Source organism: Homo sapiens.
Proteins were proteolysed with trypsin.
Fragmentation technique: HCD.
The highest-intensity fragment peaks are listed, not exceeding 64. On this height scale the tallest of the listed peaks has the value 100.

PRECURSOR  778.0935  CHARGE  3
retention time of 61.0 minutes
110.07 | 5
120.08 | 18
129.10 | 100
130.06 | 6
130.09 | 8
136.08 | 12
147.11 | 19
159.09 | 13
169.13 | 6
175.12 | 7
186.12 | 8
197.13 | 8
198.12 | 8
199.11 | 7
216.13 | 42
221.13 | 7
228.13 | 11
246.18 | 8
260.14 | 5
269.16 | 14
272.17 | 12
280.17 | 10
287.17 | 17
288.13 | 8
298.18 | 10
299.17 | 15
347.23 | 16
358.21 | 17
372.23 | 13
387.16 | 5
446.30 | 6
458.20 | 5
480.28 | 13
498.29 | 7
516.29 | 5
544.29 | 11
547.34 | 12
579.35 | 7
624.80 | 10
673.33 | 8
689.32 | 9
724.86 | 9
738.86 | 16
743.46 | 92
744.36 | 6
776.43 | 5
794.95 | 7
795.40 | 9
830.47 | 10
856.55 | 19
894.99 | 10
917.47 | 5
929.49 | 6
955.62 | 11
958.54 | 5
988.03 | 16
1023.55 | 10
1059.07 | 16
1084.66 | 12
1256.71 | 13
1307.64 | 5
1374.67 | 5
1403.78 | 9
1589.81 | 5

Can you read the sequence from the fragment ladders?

The precursor appears at m/z 778.0935 with charge 3+; its neutral mass is 2331.259 Da.

y ions read from the C-terminal end; the starting point is water plus a proton (19.018):
y1 147.11: +128.09 = K
y2 246.18: +99.07 = V
y3 347.23: +101.05 = T
y4 446.30: +99.07 = V
y5 547.34: +101.04 = T
y7 743.46: +196.12 = a gap consistent with P + V
y8 856.55: +113.09 = L/I
y9 955.62: +99.07 = V
y10 1084.66: +129.04 = E
y12 1256.71: +172.05 = a gap consistent with D + G
y13 1403.78: +147.07 = F
From the last y ion to the whole peptide (MH+): 928.49 = an unassigned stretch

b ladder from the N-terminus, baseline proton = 1.007:
b2 216.13: +215.12 = a gap consistent with K + S
b3 287.17: +71.04 = A
b4 358.21: +71.04 = A
b5 544.29: +186.08 = W
b6 673.33: +129.04 = E
b7 744.36: +71.03 = A
b9 929.49: +185.13 = a gap consistent with G + K
b 1589.81: +660.32 = an unassigned stretch

Sequence with mass gaps: [gap 215.12]AAWEA[gap 185.13]F[gap 172.05]EVL[gap 196.12]TVTVK. L stands for leucine or isoleucine, which have the same mass.

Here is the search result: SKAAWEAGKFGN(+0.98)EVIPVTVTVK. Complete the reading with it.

The gap of 215.12 is SK, calculated 215.127.
The gap of 185.13 is GK, calculated 185.116.
The gap of 172.05 is GN(+0.98), calculated 172.048.
The gap of 196.12 is PV, calculated 196.121.
The whole peptide comes to 2331.247 Da, against 2331.259 measured.

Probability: 99%
Annotated peaks:
ion	m/z
imm(F)	120.08
y1-H2O	129.10
y1-NH3	130.09
y1	147.11
imm(W)	159.09
int PV-CO	169.13
int GK	186.12
int PV	197.13
b2-H2O	198.12
b2-NH3	199.11
b2	216.13
y2	246.18
b3-H2O	269.16
int PVT-H2O	280.17
b3	287.17
int PVT	298.18
y3	347.23
b4	358.21
y7++	372.23
int AWE	387.16
y4	446.30
int AAWE	458.20
int PVTVT	498.29
a5	516.29
b5	544.29
y5	547.34
b12++	624.80
b6	673.33
b13++	689.32
b14++	738.86
y7	743.46
b7	744.36
y15++	794.95
b15++	795.40
y16++	830.47
y8	856.55
y17++	894.99
b9	929.49
y9	955.62
y18++	988.03
y19++	1023.55
y20++	1059.07
y10	1084.66
y12	1256.71
y13	1403.78
b15	1589.81